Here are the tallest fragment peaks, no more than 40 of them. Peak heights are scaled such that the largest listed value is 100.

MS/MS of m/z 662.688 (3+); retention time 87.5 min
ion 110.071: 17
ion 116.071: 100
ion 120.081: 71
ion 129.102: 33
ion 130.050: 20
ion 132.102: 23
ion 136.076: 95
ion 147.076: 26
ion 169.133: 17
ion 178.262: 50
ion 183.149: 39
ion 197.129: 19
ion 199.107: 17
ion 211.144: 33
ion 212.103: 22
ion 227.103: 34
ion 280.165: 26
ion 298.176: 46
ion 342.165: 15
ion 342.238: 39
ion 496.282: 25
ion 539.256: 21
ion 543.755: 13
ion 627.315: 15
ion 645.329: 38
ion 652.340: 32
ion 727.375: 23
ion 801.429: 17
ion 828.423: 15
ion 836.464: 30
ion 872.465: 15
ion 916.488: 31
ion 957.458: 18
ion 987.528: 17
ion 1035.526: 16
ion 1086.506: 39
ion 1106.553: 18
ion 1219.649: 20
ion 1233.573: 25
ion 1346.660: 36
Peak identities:
116.071: y1 +P
342.165: y3 +PE
916.488: y8
987.528: y9 +A
212.103: b2 +NP
539.256: b5 +AQQ
652.340: b6 +I
836.464: b8 +LA
227.103: y2-H2O
120.081: Imm-F
136.076: Imm-Y
Top candidate: NPAQQILAYAGFRLTPEP (good)
Formula: C91H140N24O26
Monoisotopic mass: 1985.0371 Da
Intensity explained: 39%
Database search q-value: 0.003
Source protein: Transmembrane protein 255B (TMEM255B, Q8WV15)
Observed mass: 1985.042 Da

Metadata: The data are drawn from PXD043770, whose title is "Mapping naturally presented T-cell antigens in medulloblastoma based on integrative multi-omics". Source species: Homo sapiens. Conditions of this sample: material: brain tumor tissue; clinical group: medulloblastoma; extract: HLA class II immunoprecipitation (Tü39 and L243). A protease was not used on the sample before the peptides were measured. Recorded with HCD fragmentation (instrument: Orbitrap Fusion Lumos).